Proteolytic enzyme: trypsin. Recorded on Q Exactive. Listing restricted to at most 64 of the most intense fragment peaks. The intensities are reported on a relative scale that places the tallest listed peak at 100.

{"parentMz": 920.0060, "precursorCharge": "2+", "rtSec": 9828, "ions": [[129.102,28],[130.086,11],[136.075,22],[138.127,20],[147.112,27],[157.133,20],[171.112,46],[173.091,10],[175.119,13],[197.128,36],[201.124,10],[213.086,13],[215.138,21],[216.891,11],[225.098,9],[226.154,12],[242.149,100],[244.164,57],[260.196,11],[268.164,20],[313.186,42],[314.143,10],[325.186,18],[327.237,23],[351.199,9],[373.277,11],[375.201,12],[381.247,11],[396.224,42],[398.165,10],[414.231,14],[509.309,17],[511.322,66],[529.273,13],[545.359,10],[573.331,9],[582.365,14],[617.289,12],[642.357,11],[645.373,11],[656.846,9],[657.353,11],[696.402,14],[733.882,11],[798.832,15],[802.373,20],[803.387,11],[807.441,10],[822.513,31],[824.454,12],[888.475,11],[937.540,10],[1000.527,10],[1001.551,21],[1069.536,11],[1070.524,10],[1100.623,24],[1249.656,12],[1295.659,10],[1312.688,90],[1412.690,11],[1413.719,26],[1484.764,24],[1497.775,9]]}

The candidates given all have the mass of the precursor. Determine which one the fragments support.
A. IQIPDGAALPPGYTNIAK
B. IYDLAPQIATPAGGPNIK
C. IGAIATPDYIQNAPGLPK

Choose C, IGAIATPDYIQNAPGLPK.

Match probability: 99%
Fragment assignments: 129.102 y1-H2O, 130.086 y1-NH3, 136.075 immonium Y, 147.112 y1, 171.112 b2, 173.091 internal AT, 213.086 internal PD, 226.154 y2-H2O, 242.149 b3, 244.164 y2, 268.164 internal PGL, 313.186 internal GAIA, 314.143 internal QNA, 509.309 b6-H2O, 511.322 y5, 582.365 y6, 617.289 internal PDYIQ, 656.846 y12^2, 657.353 y12^2 iso1, 696.402 y7, 733.882 y14-H2O^2, 807.441 y8-NH3, 824.454 y8, 937.540 y9, 1295.659 y12-NH3, 1312.688 y12, 1413.719 y13, 1484.764 y14